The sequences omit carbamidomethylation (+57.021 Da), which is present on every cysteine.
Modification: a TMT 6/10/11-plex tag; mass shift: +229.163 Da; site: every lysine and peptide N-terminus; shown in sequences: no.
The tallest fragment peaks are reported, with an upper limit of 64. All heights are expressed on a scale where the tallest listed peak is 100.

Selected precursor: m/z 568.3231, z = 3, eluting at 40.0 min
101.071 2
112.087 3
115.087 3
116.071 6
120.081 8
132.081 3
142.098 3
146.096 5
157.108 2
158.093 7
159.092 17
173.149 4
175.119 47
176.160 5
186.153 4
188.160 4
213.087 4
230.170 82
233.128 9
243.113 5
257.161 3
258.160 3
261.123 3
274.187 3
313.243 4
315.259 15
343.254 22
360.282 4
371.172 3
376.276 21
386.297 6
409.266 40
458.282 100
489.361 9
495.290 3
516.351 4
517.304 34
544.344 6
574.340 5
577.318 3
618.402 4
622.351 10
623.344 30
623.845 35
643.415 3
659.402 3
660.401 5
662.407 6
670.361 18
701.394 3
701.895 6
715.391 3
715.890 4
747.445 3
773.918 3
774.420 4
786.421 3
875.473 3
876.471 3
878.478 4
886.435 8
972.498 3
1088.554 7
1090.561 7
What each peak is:
- 458.282: b2
- 230.170: tag ion
- 175.119: y1
- 409.266: y4^2
- 623.845: y8^2 isotope
- 517.304: y6^2
- 623.344: y8^2
- 343.254: b1
- 670.361: b4
- 159.092: imm. W
- 315.259: a1
- 622.351: b7^2
- 886.435: b6
- 158.093: y1-17
- 544.344: internal KW
- 574.340: internal TDK
- 715.890: b8^2 isotope
- 213.087: internal DP
- 516.351: internal KW-28
- 274.187: y2
- 643.415: internal KWV
- 112.087: imm. R-17
- 257.161: y2-17
- 786.421: internal PDTDK
- 972.498: internal PDTDKW
- 715.391: b8^2
- 157.108: y1-18
Peptide call: LDPDTDKWVR
Chance of being right: 0.99
Monoisotopic mass: 1701.9456 Da | Precursor mass error: +1.1 ppm | Matched intensity: 74% | Cleavages seen: 7 of 9 | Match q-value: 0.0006 | Species: Mus musculus | Order not shown by the fragments: P3-D4, T5-D6

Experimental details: The sample analysed here came from Mus musculus. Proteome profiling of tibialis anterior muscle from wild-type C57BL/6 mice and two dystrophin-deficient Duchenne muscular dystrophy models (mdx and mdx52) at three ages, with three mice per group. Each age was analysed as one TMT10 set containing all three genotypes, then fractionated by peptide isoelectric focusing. Conditions of this sample: strain: C57BL/6 background; material: tibialis anterior muscle; health: mixed: healthy and Duchenne muscular dystrophy models; time: 80 weeks of age; multiplexed genotypes: wild type, mdx, mdx52 (3 mice each); fraction: IEF fraction 18. Enzyme used for proteolysis: trypsin. Which instrument and fragmentation? Q Exactive and HCD.